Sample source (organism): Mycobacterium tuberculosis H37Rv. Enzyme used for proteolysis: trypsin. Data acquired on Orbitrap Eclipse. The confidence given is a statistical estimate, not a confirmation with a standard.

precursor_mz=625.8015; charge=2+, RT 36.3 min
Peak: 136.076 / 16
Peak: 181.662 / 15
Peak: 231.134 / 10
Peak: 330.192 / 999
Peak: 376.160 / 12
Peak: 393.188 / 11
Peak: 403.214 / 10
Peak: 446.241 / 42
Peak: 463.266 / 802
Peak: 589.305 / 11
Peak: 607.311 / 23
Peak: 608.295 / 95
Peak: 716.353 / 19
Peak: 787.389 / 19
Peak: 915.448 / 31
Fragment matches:
403.21,y3 +PMR
716.35,y6 +GQQ
787.39,y7 +A
915.45,y9 +GA
136.08,imm Y
Best hit: TAYGAAGQQPMR
Reliability: probable
Alternative assignments: -
Modifications: none
Formula: C52H83N17O17S
Calculated mass: 1249.5874 Da
Precursor error: +0.9 ppm
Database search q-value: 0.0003
From protein: Uncharacterized protein Rv0499 (Rv0499, P9WKT9)
Location: 55-66
Residues whose order the peaks leave open: T1-Y3, G4-A5, G7-Q9, P10-R12